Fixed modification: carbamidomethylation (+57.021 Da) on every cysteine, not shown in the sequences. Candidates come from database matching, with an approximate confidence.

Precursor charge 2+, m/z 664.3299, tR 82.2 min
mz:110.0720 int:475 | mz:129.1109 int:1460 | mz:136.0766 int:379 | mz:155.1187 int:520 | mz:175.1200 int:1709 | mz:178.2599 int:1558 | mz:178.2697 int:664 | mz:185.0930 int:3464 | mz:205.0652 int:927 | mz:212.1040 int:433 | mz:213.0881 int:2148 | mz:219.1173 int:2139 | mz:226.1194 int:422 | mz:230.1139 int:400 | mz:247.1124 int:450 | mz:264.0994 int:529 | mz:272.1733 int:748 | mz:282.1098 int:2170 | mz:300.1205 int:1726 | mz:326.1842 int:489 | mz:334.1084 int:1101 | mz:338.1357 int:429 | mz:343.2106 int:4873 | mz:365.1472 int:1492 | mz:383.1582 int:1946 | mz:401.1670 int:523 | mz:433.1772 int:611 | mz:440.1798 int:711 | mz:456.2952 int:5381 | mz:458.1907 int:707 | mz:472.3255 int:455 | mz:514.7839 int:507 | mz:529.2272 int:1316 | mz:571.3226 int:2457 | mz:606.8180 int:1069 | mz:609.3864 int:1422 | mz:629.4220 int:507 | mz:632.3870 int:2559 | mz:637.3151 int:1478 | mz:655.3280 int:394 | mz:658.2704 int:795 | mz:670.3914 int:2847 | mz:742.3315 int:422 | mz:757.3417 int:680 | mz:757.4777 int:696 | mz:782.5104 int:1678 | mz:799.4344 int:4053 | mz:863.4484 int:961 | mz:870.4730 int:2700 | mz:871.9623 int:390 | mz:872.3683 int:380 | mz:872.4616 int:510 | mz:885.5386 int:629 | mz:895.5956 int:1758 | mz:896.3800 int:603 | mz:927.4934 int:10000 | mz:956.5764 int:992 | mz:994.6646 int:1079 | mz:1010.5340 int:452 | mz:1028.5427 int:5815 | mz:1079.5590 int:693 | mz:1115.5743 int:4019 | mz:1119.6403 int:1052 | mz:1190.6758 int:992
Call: N(deam)PSTGAEVDIPAR, 0.99
PTMs: deamidation on N1; Monoisotopic mass: 1326.6416 Da; Share of listed intensity explained: 66%; Bonds covered: 11 of 12; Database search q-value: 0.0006; Taxon: Rhizobium etli; Measured neutral mass: 1326.645 Da; Residues whose order the peaks leave open: P11-A12
Ion assignments: y1 (175.1200) | a2 (185.0930) | internal TGA-H2O (212.1040) | b2 (213.0881) | internal TGA (230.1139) | b3-H2O (282.1098) | b3 (300.1205) | y3-NH3 (326.1842) | y3 (343.2106) | b4-H2O (383.1582) | b4 (401.1670) | b5-H2O (440.1798) | y4 (456.2952) | b5 (458.1907) | b6 (529.2272) | y5 (571.3226) | y12^2+ (606.8180) | prec-H2O^2+ (655.3280) | b7 (658.2704) | y6 (670.3914) | b8 (757.3417) | y7 (799.4344) | y8 (870.4730) | b9 (872.3683) | y9 (927.4934) | y10-H2O (1010.5340) | y10 (1028.5427) | y11 (1115.5743)

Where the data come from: The sample was taken from Rhizobium etli CFN 42. Experimental condition: strain: CFN42; material: bacteroids from root nodules; setting: symbiosis with Phaseolus vulgaris; time: 18 days post-inoculation. The protease here was trypsin. Mass spectrometer LTQ, fragmentation HCD.